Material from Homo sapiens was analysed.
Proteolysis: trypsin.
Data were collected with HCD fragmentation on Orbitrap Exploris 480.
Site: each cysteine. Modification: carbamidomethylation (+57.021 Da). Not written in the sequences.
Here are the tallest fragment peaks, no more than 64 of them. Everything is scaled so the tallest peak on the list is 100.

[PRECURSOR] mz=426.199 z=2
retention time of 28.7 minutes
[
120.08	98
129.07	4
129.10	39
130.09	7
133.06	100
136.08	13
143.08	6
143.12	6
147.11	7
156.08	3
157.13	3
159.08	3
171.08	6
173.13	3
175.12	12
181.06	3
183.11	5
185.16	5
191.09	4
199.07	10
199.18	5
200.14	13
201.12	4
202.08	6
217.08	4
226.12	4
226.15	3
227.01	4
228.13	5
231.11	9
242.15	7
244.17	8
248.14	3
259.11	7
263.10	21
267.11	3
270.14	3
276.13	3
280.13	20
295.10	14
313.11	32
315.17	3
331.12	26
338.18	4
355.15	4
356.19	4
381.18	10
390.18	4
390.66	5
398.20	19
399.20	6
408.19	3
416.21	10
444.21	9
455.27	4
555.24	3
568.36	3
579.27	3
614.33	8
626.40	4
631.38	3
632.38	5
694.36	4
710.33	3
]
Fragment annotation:
133.06: y1
280.13: y2
408.19: y3
217.08: b2
331.12: b3
444.21: b4
263.10: y2-NH3
390.18: y3-H2O
199.07: b2-H2O
313.11: b3-H2O
555.24: b5-NH3
416.21: a4
200.14: NI-CO internal
202.08: SN internal
228.13: NI internal
242.15: IQ internal
248.14: QF-CO internal
276.13: QF internal
315.17: SNI internal
356.19: NIQ internal
120.08: imm. F
Best hit: ESNIQFN
Certainty: probable
Modified residues: none
Molecular formula: C36H54N10O14
Monoisotopic mass: 850.3821 Da
Matched intensity: 58%
Bonds covered: 5 of 6
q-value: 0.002
Measured neutral mass: 850.383 Da